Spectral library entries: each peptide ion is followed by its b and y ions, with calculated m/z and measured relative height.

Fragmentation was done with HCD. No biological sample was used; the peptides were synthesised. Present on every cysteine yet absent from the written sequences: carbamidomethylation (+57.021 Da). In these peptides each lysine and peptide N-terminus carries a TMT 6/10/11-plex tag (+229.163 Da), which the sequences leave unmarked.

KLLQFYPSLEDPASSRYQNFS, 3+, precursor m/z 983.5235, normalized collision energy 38
253.118|10 y2
294.218|60 b1 2+
350.760|140 b2 2+
407.302|320 b3 2+
471.331|999 b4 2+
544.865|579 b5 2+
587.428|130 b1
626.397|250 b6 2+
674.923|10 b7 2+
700.512|70 b2
718.439|40 b8 2+
813.596|90 b3
814.384|10 y6
897.016|30 b11 2+
901.416|20 y7
941.655|150 b4
988.448|30 y8
1059.485|20 y9
1088.723|90 b5
1156.538|519 y10
1251.786|50 b6
1271.565|30 y11
1400.608|20 y12
1513.692|10 y13
1600.724|10 y14
1697.777|30 y15

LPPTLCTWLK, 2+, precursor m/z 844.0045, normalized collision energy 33
343.254|699 b1
376.276|110 y1
440.307|40 b2
489.360|50 y2
624.355|40 y8 2+
638.407|10 b4
672.881|999 y9 2+
675.439|40 y3
751.492|10 b5
776.487|30 y4
936.517|40 y5
1049.602|10 y6
1150.649|10 y7
1247.702|30 y8
1344.755|210 y9

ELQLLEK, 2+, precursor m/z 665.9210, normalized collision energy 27
359.213|979 b1
376.276|999 y1
472.297|639 b2
505.318|649 y2
600.355|789 b3
618.402|789 y3
713.440|649 b4
731.486|639 y4
826.524|500 b5
859.545|470 y5
955.566|549 b6
972.629|569 y6

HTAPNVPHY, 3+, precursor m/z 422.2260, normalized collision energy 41
182.081|30 y1
184.118|500 b1 2+
234.642|150 b2 2+
270.161|30 b3 2+
319.140|549 y2
367.229|999 b1
375.708|40 b5 2+
416.193|400 y3
425.243|40 b6 2+
468.277|320 b2
515.261|10 y4
539.314|250 b3
629.304|20 y5
750.410|60 b5

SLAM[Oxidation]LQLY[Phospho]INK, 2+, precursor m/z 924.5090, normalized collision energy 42
317.202|999 b1
376.276|719 y1
430.286|779 b2
490.319|669 y2
501.323|959 b3
603.403|380 y3
648.359|220 b4
761.443|80 b5
846.432|220 y4
889.501|90 b6
959.516|120 y5
1002.586|50 b7
1200.659|60 y7

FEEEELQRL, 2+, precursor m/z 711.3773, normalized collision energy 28
288.203|109 y2
377.239|261 b1
416.262|109 y3
506.281|369 b2
529.346|521 y4
635.324|282 b3
645.830|999 b8 2+
658.388|369 y5
764.366|348 b4
787.431|261 y6
893.409|782 b5
916.473|239 y7
1006.493|304 b6
1045.516|261 y8
1134.552|217 b7

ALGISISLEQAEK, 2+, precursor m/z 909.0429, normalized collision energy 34
301.207|719 b1
376.276|819 y1
414.291|689 b2
471.313|669 b3
505.318|340 y2
576.355|340 y3
584.397|999 b4
671.429|689 b5
704.414|430 y4
784.513|340 b6
833.457|320 y5
871.545|320 b7
946.541|210 y6
1033.573|679 y7
1113.672|310 b9
1146.657|320 y8
1233.689|659 y9
1346.773|170 y10
1403.794|390 y11
1441.810|180 b12
1516.878|280 y12

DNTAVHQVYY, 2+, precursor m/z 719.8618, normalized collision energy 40
182.081|20 y1
345.145|50 y2
345.197|70 b1
434.230|400 b6 2+
459.240|60 b2
498.259|350 b7 2+
547.793|20 b8 2+
560.288|240 b3
631.325|809 b4
730.393|999 b5
867.452|80 b6

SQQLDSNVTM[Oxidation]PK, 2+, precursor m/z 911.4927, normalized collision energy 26
317.202|90 b1
376.276|50 y1
445.261|120 b2
473.328|999 y2
573.319|150 b3
620.364|120 y3
686.403|170 b4
721.412|180 y4
801.430|819 b5
820.480|30 y5
888.462|80 b6
934.523|40 y6
1002.505|120 b7
1021.555|500 y7
1101.574|240 b8
1136.582|140 y8
1202.621|210 b9
1249.666|80 y9
1349.657|430 b10
1377.724|80 y10
1505.783|30 y11